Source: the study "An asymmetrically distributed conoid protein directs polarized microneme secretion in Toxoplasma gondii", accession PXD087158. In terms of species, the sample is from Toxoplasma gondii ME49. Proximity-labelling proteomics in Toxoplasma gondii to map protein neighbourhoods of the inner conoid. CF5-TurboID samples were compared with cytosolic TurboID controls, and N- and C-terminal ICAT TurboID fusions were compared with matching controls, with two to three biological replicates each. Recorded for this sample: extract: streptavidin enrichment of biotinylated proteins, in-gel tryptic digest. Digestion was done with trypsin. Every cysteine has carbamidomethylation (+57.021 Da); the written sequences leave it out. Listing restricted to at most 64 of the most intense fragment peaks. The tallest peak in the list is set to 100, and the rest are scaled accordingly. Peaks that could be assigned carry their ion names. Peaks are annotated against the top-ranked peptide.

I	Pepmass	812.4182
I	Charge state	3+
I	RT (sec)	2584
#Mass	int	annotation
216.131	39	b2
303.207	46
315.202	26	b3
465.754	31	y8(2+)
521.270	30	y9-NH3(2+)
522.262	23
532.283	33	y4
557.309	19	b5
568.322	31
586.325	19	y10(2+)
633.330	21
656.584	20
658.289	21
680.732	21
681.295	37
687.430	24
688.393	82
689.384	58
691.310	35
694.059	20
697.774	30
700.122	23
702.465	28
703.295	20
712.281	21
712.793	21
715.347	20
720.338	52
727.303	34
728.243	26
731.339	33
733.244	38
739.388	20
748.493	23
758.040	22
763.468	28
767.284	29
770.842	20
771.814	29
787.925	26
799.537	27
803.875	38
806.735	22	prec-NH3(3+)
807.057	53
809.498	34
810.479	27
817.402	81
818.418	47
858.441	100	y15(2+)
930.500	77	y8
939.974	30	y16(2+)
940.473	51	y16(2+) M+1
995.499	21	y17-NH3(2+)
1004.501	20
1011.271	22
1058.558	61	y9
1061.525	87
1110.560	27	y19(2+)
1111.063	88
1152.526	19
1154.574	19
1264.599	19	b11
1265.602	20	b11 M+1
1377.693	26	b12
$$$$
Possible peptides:
- SKVNQYPSCSLLQLEGVNDRK	0.90
Modified residues: only the fixed ones
Molecular formula: C103H171N31O35S
Theoretical neutral mass: 2434.2275 Da
Matched intensity: 30%
Backbone bonds with an ion: 8 of 20
Protein match: Ribosomal protein RPL35A (RPL35A, A0A125YPQ7)
Position in protein: 24-44
Species: Toxoplasma gondii
Neutral mass: 2434.233 Da
Residues the ladder does not order: S1-K2, N4-Q5, P7-L11, L14-V17, N18-K21